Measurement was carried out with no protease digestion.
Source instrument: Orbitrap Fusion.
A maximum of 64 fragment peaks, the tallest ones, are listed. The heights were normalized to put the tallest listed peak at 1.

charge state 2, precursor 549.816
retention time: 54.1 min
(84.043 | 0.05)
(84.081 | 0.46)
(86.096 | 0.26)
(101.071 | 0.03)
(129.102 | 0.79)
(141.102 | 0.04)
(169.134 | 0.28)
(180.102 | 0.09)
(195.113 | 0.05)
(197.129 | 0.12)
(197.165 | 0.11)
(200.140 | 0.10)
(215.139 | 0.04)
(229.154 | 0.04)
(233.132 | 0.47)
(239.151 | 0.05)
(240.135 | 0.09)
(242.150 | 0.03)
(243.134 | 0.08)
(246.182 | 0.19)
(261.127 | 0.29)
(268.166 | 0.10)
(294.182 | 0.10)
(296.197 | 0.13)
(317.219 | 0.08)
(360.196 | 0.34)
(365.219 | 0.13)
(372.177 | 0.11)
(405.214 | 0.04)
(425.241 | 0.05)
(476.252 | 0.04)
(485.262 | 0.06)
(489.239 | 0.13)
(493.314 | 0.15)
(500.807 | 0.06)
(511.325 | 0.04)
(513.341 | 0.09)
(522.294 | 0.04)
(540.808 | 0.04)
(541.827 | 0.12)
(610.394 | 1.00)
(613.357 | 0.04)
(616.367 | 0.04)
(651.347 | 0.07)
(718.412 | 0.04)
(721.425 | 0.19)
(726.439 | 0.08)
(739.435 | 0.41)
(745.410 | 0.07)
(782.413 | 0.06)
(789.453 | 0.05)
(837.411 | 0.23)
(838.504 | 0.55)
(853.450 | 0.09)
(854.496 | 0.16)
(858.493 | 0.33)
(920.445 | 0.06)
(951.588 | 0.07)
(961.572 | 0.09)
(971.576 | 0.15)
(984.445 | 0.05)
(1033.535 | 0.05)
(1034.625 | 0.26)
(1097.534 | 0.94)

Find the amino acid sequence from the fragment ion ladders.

The precursor at m/z 549.816 with charge 2+ has a neutral mass of 1097.617 Da.

y-ion ladder, read starting at the C-terminus, from H2O plus a proton (19.018):
y2 246.182: +227.164 = a gap, perhaps K + V
y3 317.219: +71.037 = A
y5 513.341: +196.122 = a gap, perhaps P + V
y6 610.394: +97.053 = P
y7 739.435: +129.041 = E
y8 838.504: +99.069 = V
y9 951.588: +113.084 = L/I
Going from the last y ion to the whole peptide (MH+): 147.04 = M(+15.99)

b series read N-terminus first; origin at a proton (1.007):
b2 261.127: +260.120 = a gap, perhaps L/I + M(+15.99), or P + Y
b3 360.196: +99.069 = V
b4 489.239: +129.043 = E
b? 782.413: +293.174 = a gap, perhaps H + R
b? 853.450: +71.037 = A
From the last b ion to the whole peptide (MH+, less water): 227.16 = a gap, perhaps K + V

These steps get as far as M(+15.99)LVEP(196.122 Da)A(227.164 Da), leaving the gaps open. Mass does not tell L from I, so L stands for either.

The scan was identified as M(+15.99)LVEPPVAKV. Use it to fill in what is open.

PV weighs 196.121, for the gap of 196.122.
KV weighs 227.163, for the gap of 227.164.
The whole peptide comes to 1097.615 Da, against 1097.617 measured.

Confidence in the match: high
Peak annotations:
y2+	246.182
y3+	317.219
y5+	513.341
y6+	610.394
y7+	739.435
y8+	838.504
y9+	951.588
b2+	261.127
b3+	360.196
b4+	489.239
b7+	782.413
b8+	853.450
y2-NH3+	229.154
y7-H2O+	721.425
b2-CH4SO+	197.129
b3-CH4SO+	296.197
b4-CH4SO+	425.241
b5-CH4SO+	522.294
b7-CH4SO+	718.412
b8-CH4SO+	789.453
a2+	233.132
precursor-H2O++	540.808
int PP	195.113
int AK	200.140
int PVA	268.166
int PPV	294.182
int PPVA	365.219
int PPVAK	493.314
immonium E-H2O	84.043
immonium K-NH3	84.081
immonium L/I	86.096
Apparently also in the isolation window: KILEELQKV (2+, m/z 550.34): b5+ 613.357, y5+ 616.367, b6+ 726.439, y6+ 745.410, b7+ 854.496, y7+ 858.493, y8+ 971.576